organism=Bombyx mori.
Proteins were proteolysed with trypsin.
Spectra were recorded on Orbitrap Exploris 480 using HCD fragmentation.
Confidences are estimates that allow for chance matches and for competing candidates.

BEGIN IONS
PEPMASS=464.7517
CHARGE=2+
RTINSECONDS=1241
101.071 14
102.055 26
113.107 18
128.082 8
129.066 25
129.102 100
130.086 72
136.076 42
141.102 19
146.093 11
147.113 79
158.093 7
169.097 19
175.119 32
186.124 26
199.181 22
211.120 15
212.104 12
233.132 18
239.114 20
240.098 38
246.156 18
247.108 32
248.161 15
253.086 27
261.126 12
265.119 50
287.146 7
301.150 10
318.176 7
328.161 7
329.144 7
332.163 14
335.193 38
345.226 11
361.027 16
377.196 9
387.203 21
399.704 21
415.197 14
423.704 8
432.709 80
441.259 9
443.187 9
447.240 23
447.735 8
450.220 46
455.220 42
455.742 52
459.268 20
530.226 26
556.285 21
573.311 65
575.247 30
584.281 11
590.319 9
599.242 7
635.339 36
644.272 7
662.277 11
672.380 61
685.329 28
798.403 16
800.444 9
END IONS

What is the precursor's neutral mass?
Multiplying (m/z − 1.00728) by 2 gives a neutral mass of 927.489 Da.

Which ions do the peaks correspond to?
175.119 y1, 246.156 y2, 345.226 y3, 459.268 y4, 573.311 y5, 672.380 y6, 800.444 y7, 584.281 b5, 158.093 y1-NH3, 441.259 y4-H2O, 556.285 y5-NH3, 239.114 b2-H2O, 240.098 b2-NH3, 101.071 a1, 455.742 precursor-H2O^2, 328.161 internal-VNN

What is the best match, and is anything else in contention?
1. QQVNNVAR [0.99]

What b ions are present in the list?
b5.

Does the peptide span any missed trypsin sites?
No site was missed.

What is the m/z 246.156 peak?
The peak at m/z 246.156 is assigned to y2, which represents the last 2 residues (AR), charge 1+.